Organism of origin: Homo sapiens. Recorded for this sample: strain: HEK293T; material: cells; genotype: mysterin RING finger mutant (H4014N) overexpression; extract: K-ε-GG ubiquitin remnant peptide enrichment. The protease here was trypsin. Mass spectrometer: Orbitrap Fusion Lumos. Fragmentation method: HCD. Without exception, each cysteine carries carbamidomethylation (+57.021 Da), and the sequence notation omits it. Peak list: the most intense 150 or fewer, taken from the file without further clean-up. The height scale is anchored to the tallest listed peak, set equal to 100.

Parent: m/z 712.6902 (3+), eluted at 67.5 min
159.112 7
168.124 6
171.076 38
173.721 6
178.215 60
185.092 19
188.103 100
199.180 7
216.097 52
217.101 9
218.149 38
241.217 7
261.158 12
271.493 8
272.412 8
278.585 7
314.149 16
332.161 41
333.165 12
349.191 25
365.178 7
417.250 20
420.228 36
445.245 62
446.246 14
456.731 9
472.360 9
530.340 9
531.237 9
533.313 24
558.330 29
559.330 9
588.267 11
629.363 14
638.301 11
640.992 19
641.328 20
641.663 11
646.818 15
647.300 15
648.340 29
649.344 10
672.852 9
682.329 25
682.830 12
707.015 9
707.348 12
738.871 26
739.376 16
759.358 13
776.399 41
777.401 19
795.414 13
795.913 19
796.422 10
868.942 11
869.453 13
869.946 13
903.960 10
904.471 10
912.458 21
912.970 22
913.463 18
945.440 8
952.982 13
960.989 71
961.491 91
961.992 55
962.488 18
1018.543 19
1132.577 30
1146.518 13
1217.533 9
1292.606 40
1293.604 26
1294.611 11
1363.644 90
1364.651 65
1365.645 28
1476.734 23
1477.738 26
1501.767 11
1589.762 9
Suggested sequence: NTPSFLIACNK[+114.0429]QDIAMAK, probability 99%
Precursor error: -0.7 ppm | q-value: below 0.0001 | Protein: Signal recognition particle receptor subunit beta (SRPRB, Q9Y5M8) | Taxon: Homo sapiens | Residues the ladder does not order: N1-T2, A17-K18
What each peak is: 218.149: y2 +AK | 349.191: y3 +M | 420.228: y4 +A | 533.313: y5 +I | 648.340: y6 +D | 776.399: y7 +Q | 1018.543: y8 +K[+114.0429] | 1132.577: y9 +N | 1292.606: y10 +C | 646.818: y10++ | 1363.644: y11 +A | 682.329: y11++ | 1476.734: y12 +I | 738.871: y12++ | 795.414: y13++ +L | 868.942: y14++ +F | 912.458: y15++ +S | 960.989: y16++ +P | 640.992: y16+++ | 216.097: b2 +NT | 332.161: y3-NH3 | 759.358: y7-NH3 | 638.301: y10-NH3++ | 903.960: y15-NH3++ | 188.103: a2 | 707.015: precursor-NH3+++ | 185.092: internal PS | 261.158: internal FL | 445.245: internal PSFL | 558.330: internal PSFLI | 629.363: internal PSFLIA | 217.101: b2 M+1 | 333.165: y3-NH3 M+1 | 446.246: internal PSFL M+1 | 559.330: internal PSFLI M+1 | 641.328: y16+++ M+1 | 641.663: y16+++ M+2 | 649.344: y6 M+1 | 682.830: y11++ M+1 | 707.348: precursor-NH3+++ M+1 | 739.376: y12++ M+1 | 777.401: y7 M+1 | 795.913: y13++ M+1 | 796.422: y13++ M+2 | 961.491: y16++ M+1 | 961.992: y16++ M+2 | 962.488: y16++ M+3 | 1293.604: y10 M+1 | 1294.611: y10 M+2 | 1364.651: y11 M+1 | 1365.645: y11 M+2 | 1477.738: y12 M+1